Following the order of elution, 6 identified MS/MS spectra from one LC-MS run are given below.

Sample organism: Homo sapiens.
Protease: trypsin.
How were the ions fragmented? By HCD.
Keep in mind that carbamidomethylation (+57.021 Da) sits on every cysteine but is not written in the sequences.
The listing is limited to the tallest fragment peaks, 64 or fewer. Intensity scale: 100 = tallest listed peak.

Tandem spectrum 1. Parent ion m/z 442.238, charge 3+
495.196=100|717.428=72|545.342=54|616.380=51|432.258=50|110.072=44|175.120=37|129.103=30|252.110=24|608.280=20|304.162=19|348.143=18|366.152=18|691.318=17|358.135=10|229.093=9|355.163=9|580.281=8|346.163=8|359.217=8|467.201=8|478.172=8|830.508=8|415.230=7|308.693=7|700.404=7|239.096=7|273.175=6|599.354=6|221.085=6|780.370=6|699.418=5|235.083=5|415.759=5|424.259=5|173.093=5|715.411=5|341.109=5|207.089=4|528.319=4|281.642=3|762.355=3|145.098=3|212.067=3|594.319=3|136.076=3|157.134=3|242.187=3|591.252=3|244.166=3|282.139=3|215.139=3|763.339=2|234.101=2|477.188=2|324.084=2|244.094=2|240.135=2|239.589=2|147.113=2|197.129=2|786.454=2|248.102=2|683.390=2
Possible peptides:
#1 HNNEITALKER | 99%
Annotated peaks:
ion	m/z
y1	175.120
y2	304.162
y3	432.258
y4	545.342
y4^2	273.175
y5	616.380
y5^2	308.693
y6	717.428
y6^2	359.217
y7	830.508
y7^2	415.759
y10^2	594.319
b2	252.110
b3	366.152
b4	495.196
b4^2	248.102
b5	608.280
b7	780.370
y3-NH3	415.230
y4-NH3	528.319
y5-NH3	599.354
y6-H2O	699.418
y6-NH3	700.404
b2-H2O	234.101
b2-NH3	235.083
b3-H2O	348.143
b4-H2O	477.188
b4-NH3	478.172
b4-H2O^2	239.096
b4-NH3^2	239.589
b5-NH3	591.252
b6-H2O	691.318
b6-H2O^2	346.163
b7-H2O	762.355
b7-NH3	763.339
a4	467.201
a5	580.281
internal TA-CO	145.098
internal TA	173.093
internal IT-H2O	197.129
internal IT	215.139
internal NN	229.093
internal LK	242.187
internal NE	244.094
internal NNE	358.135
immonium H	110.072

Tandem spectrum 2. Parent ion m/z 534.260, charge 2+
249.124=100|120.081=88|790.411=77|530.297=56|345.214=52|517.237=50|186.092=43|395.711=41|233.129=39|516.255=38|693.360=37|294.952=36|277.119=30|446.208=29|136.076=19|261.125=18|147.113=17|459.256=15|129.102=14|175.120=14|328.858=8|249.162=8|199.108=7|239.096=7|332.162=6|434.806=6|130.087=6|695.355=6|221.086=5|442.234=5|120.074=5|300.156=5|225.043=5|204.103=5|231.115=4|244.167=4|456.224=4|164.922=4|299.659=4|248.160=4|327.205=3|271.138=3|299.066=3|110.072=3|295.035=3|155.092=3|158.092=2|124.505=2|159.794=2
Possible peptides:
#1 FEPYANPTK at M+1 | 90%
Annotated peaks:
ion	m/z
y1	147.113
y2	248.160
y3	345.214
y4	459.256
y5	530.297
y6	693.360
y7	790.411
y7^2	395.711
b2	277.119
y1-H2O	129.102
y1-NH3	130.087
y3-H2O	327.205
y4-NH3	442.234
a2	249.124
internal PT	199.108
internal PY-CO	233.129
internal PY	261.125
internal PYA	332.162
internal PYAN	446.208
immonium F	120.081
immonium Y	136.076

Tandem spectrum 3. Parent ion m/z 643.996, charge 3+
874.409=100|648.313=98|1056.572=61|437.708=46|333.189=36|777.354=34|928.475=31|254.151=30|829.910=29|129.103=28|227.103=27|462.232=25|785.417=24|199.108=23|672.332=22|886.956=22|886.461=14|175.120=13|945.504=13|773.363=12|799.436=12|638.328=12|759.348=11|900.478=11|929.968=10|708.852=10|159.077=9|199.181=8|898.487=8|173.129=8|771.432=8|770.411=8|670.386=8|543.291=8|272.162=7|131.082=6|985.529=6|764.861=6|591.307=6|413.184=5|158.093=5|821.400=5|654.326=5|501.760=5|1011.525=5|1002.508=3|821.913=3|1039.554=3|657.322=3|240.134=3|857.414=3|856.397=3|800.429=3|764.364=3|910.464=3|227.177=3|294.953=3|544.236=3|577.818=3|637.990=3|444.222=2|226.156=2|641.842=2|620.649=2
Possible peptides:
#1 ASLLEREEKPEWETGR | 99%
Annotated peaks:
ion	m/z
y1	175.120
y3	333.189
y4	462.232
y5	648.313
y6	777.354
y7	874.409
y7^2	437.708
y8	1002.508
y8^2	501.760
y11^2	708.852
y12^2	773.363
y13^2	829.910
y14^2	886.461
y14^3	591.307
y15^2	929.968
b2	159.077
b3	272.162
b6	670.386
b7	799.436
b8	928.475
b9	1056.572
b11^2	641.842
y1-NH3	158.093
y4-H2O	444.222
y6-H2O	759.348
y7-H2O	856.397
y12-H2O^2	764.364
y12-NH3^2	764.861
y13-NH3^2	821.400
b3-H2O	254.151
b8-H2O	910.464
b9-NH3	1039.554
a2	131.082
a8	900.478
precursor-H2O^3	637.990
precursor-NH3^3	638.328
internal PE-CO	199.108
internal LL-CO	199.181
internal KP	226.156
internal PE	227.103
internal LL	227.177
internal PEW	413.184
internal REEK	543.291
internal EREE	544.236
y14^2 M+1	886.956

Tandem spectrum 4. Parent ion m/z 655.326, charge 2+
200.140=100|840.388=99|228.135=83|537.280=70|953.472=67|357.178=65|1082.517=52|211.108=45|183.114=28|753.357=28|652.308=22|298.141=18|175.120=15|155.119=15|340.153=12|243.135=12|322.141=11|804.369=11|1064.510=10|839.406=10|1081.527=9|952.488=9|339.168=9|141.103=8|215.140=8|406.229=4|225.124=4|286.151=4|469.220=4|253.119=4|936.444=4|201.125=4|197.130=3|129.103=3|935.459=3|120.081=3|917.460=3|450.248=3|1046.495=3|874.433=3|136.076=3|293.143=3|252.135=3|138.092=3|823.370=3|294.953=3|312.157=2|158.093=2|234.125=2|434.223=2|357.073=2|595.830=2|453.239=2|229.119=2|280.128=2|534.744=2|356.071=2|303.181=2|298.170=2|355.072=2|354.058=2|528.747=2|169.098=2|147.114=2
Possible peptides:
#1 NLELSTN[Deamidated]SFQR | 99%
Annotated peaks:
ion	m/z
y1	175.120
y2	303.181
y3	450.248
y4	537.280
y5	652.308
y6	753.357
y7	840.388
y8	953.472
y9	1082.517
b2	228.135
b3	357.178
y1-NH3	158.093
y2-NH3	286.151
y7-NH3	823.370
y8-H2O	935.459
y8-NH3	936.444
y9-H2O	1064.510
b2-NH3	211.108
b3-H2O	339.168
b3-NH3	340.153
b4-NH3	453.239
a2	200.140
internal LS-H2O	183.114
internal LS	201.125
internal LE-CO	215.140
internal LE-H2O	225.124
internal LE	243.135
immonium F	120.081

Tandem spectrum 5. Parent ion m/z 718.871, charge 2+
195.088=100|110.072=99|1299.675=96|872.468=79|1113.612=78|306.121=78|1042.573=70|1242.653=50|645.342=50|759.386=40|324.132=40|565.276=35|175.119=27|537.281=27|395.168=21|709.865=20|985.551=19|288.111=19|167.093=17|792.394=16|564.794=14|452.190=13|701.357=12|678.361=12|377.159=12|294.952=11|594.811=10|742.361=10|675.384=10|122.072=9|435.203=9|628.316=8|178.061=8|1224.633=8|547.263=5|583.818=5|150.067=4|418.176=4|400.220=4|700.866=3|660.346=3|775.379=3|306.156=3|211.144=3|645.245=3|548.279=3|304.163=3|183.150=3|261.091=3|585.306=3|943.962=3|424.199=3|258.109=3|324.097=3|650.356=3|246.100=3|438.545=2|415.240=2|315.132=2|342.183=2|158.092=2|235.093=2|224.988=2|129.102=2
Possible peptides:
#1 HGEAGILNPIMER | 99%
Annotated peaks:
ion	m/z
y1	175.119
y2	304.163
y3	435.203
y5	645.342
y6	759.386
y7	872.468
y8	985.551
y9	1042.573
y10	1113.612
y11	1242.653
y12	1299.675
b2	195.088
b3	324.132
b4	395.168
b5	452.190
b6	565.276
b7	678.361
b8	792.394
y1-NH3	158.092
y3-NH3	418.176
y5-NH3	628.316
y6-NH3	742.361
y11-H2O	1224.633
b3-H2O	306.121
b4-H2O	377.159
b6-H2O	547.263
b7-H2O	660.346
b8-NH3	775.379
a2	167.093
a6	537.281
precursor-H2O^2	709.865
internal PI-CO	183.150
internal PI	211.144
internal GEA	258.109
internal ME	261.091
internal GEAG	315.132
internal PIM	342.183
immonium H	110.072

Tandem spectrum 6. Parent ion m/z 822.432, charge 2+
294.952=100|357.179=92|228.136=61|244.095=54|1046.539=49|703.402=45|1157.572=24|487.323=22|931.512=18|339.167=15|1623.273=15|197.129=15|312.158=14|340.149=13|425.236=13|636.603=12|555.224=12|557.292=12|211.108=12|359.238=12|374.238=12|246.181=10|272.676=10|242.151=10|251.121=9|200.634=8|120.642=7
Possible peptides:
#1 INELQN[Deamidated]EVSELQVK | 99%
Annotated peaks:
ion	m/z
y2	246.181
y3	374.238
y4	487.323
y6	703.402
y8	931.512
y9	1046.539
b2	228.136
b3	357.179
y10-NH3	1157.572
b2-NH3	211.108
b3-H2O	339.167
b3-NH3	340.149
internal LQ	242.151
internal NE	244.095